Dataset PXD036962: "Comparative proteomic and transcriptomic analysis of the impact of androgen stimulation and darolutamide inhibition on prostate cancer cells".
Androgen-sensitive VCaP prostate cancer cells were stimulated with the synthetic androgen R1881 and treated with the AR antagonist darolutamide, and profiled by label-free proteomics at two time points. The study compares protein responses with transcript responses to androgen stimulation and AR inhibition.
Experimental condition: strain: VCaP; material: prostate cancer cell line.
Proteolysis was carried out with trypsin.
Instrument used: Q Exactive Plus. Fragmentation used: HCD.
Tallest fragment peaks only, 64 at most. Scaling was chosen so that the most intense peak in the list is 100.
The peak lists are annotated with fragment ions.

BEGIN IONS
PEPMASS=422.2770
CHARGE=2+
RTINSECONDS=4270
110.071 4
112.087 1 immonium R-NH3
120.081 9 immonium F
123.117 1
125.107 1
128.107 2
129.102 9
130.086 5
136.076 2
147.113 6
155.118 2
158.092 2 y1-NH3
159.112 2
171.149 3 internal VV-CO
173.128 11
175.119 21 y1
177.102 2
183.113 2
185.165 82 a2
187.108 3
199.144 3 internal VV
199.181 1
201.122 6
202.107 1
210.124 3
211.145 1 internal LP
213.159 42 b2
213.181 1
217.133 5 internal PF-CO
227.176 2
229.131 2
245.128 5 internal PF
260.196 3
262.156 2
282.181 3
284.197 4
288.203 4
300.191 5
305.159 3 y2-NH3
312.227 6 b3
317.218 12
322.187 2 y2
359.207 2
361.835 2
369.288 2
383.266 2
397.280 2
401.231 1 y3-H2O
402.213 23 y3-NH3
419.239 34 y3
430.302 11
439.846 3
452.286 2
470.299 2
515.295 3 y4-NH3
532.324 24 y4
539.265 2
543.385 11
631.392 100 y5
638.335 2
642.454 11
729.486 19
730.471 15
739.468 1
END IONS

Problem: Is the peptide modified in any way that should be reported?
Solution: None.

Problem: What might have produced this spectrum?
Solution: LVVLPFR
Chance of being right: 0.99
Probably co-isolated: LSVLLGLK, charge 2, m/z 421.79; its peaks: y1 at 147.113, b2 at 201.122, y2 at 260.196, b3 at 300.191, y3 at 317.218, y4 at 430.302, y5 at 543.385, y6 at 642.454, y7 at 729.486